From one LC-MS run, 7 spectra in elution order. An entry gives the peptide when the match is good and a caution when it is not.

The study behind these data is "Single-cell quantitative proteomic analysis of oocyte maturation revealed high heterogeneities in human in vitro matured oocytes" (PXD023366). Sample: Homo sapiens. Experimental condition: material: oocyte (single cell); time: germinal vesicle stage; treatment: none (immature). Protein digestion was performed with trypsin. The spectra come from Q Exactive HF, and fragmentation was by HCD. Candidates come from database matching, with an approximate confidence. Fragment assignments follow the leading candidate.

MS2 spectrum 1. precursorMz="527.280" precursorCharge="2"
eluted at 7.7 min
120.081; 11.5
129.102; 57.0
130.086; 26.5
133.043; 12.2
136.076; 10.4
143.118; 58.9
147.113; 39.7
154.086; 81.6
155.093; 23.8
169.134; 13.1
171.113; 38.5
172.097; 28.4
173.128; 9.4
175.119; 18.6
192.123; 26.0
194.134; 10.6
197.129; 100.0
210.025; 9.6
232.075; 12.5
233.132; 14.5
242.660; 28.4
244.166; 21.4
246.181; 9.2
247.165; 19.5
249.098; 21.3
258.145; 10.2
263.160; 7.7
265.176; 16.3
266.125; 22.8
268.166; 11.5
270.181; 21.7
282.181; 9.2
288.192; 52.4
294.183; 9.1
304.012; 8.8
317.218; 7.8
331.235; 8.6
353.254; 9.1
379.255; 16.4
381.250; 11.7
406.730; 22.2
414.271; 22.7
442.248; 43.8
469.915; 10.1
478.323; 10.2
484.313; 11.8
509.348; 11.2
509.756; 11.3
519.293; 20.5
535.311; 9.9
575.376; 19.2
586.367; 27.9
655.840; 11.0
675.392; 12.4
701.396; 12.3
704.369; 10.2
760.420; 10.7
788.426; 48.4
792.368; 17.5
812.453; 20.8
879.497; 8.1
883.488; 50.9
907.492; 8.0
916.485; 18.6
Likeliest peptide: no peptide assigned

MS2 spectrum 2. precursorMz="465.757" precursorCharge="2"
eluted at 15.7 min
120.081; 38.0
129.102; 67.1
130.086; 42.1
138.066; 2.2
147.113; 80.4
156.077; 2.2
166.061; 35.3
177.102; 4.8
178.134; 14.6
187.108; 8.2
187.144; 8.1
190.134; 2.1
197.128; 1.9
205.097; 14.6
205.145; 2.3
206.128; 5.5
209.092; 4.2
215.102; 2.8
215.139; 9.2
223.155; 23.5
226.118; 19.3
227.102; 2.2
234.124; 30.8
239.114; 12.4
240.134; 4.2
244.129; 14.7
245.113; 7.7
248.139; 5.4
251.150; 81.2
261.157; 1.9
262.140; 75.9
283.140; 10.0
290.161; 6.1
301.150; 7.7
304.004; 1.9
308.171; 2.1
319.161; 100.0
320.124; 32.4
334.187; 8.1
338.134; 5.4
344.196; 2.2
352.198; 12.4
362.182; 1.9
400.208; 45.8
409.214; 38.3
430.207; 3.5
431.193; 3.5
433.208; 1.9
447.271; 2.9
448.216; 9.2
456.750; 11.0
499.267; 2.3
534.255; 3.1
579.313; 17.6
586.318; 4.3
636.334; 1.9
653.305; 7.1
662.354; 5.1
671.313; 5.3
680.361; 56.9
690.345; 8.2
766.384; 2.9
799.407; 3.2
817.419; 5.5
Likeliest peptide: no confident match

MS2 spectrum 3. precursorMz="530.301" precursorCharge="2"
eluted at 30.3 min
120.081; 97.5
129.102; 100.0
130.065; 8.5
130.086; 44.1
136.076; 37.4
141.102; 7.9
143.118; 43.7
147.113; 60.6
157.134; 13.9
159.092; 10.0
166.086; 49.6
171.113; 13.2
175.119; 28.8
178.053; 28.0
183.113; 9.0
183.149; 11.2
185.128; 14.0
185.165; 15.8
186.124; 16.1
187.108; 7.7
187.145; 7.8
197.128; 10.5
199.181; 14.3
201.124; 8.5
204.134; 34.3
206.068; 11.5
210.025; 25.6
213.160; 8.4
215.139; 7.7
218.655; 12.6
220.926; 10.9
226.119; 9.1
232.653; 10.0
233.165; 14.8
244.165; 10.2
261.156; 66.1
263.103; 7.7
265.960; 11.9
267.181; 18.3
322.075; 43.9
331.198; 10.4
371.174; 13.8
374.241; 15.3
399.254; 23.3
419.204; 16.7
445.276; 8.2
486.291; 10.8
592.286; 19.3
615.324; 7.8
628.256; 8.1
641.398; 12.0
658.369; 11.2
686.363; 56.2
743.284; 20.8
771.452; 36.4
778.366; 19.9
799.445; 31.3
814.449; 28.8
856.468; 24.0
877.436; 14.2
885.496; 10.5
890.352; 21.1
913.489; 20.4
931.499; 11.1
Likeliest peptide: no peptide assigned

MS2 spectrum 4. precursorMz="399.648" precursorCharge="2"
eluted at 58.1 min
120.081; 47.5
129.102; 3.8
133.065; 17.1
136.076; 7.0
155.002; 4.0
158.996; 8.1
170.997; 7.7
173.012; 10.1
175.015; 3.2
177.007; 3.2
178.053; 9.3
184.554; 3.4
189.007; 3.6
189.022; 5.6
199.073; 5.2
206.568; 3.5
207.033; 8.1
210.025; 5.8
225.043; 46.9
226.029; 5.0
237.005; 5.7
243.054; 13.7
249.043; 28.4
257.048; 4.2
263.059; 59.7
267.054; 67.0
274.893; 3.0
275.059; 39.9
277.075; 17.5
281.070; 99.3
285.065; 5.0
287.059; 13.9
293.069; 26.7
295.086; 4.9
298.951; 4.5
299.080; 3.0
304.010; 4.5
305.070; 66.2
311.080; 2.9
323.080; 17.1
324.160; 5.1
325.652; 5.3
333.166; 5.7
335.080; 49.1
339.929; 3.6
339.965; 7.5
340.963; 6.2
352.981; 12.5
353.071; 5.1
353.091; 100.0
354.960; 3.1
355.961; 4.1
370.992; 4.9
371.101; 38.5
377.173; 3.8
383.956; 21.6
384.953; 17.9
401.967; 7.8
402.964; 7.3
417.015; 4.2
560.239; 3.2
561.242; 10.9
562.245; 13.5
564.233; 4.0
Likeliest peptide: none found

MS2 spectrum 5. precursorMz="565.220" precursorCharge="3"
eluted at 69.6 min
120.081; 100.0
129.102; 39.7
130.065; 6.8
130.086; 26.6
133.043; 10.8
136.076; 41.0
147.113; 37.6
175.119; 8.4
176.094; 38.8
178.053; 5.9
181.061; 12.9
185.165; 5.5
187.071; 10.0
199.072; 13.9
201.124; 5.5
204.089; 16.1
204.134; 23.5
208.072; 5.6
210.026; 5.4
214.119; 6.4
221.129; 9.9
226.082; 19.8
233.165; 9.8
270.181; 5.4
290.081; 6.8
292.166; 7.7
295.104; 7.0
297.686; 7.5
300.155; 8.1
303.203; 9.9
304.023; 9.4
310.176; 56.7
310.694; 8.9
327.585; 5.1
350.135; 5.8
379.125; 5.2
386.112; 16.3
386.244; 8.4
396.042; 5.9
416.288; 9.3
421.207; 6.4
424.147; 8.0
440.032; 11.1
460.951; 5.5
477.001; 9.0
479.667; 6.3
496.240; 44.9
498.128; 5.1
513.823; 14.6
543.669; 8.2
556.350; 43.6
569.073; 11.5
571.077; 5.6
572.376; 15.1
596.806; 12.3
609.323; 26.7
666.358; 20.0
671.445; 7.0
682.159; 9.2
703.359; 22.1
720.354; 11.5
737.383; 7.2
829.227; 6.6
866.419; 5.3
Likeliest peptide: none found

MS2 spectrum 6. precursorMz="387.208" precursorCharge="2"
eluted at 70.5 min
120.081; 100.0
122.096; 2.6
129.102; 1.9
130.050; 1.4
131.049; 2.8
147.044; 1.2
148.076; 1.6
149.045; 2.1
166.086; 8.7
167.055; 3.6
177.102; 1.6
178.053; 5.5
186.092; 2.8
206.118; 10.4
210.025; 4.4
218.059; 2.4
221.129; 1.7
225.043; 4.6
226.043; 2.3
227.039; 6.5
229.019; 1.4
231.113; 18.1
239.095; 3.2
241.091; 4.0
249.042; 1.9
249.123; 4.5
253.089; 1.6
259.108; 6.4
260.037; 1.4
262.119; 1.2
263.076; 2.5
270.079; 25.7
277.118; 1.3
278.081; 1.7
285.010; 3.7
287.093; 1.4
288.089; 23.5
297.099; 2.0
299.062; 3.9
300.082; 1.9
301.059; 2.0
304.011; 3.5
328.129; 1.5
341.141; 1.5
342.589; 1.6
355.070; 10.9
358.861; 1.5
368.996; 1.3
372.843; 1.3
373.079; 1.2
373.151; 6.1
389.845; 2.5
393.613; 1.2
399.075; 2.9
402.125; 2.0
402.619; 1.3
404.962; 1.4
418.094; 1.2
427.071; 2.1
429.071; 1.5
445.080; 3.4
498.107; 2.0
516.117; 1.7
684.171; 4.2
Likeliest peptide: unidentified

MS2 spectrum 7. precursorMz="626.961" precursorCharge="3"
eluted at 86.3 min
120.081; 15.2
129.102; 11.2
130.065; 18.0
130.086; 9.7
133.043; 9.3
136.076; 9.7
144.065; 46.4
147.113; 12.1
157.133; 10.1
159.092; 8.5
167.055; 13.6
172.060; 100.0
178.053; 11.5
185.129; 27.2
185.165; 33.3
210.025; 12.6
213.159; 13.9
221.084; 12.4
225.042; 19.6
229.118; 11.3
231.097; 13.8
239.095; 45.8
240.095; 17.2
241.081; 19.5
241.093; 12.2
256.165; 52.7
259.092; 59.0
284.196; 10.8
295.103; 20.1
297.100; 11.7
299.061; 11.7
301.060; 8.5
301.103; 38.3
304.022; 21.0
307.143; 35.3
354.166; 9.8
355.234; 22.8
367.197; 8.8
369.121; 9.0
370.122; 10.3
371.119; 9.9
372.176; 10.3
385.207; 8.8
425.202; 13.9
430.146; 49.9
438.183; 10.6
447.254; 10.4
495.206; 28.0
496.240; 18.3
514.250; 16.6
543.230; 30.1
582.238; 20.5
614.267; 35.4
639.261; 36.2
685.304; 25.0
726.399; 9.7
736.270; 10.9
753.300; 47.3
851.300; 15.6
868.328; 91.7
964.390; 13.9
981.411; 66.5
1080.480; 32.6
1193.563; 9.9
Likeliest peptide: unassigned